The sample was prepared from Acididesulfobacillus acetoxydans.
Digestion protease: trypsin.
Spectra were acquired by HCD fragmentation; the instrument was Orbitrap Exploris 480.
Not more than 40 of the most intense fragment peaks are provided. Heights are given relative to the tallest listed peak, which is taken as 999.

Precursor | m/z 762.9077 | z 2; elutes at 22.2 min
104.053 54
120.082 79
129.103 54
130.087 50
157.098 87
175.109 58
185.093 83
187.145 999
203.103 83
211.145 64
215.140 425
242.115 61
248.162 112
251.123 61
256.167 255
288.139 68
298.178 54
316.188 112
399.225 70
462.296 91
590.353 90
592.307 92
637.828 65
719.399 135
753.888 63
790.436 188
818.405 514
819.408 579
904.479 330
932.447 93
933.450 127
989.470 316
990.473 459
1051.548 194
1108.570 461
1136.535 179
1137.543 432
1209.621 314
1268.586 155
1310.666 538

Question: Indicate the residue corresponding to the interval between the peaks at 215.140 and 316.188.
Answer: That is a gap of 101.048, so it matches threonine (T) (residue mass 101.048).

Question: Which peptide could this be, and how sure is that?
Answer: TITTGFNAEQTLTK
Probability: 99%

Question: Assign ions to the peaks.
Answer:
immonium F 120.082
y1-H2O 129.103
y1-NH3 130.087
int(TT-CO) 175.109
int(TT-H2O) 185.093
a2 187.145
int(TT) 203.103
b2 215.140
y2 248.162
b3-H2O 298.178
b3 316.188
b4-H2O 399.225
y4 462.296
y5 590.353
y6 719.399
y7 790.436
y8 904.479
y9 1051.548
y10 1108.570
y11 1209.621
y12 1310.666
Looks chimeric with: VGVMFGNPETTTGGR (2+, m/z 761.87): b2 157.098, b3 256.167, y6 592.307, y8 818.405, y9 932.447, y10 989.470, y11 1136.535